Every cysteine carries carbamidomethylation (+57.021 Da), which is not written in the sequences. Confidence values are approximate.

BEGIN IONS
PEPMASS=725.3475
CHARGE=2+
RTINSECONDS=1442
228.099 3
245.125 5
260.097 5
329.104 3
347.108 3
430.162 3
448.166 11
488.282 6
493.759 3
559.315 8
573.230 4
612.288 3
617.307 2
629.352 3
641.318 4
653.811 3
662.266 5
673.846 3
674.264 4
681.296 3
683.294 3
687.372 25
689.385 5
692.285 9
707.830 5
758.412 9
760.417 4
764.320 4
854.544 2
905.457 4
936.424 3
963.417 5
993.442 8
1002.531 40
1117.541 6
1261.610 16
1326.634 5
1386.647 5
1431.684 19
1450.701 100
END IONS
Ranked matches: {"TSGSDPFAQAAIER": "very likely"}
Molecular formula: C61H96N18O23
Monoisotopic mass: 1448.6896 Da
Protein: Uncharacterized protein (PDIGIT_LOCUS3701, A0A9W4UAG5)
Location: 600-613
Taxon: Periconia digitata
Ions assigned: {"228.099": "b3-18", "448.166": "b5", "488.282": "y4", "559.315": "y5", "687.372": "y6", "692.285": "b7", "758.412": "y7", "1002.531": "y9", "1261.610": "y12"}

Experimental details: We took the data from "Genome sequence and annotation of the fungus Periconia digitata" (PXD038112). The sample was taken from Periconia digitata. The protease used was trypsin. Recorded on timsTOF Pro.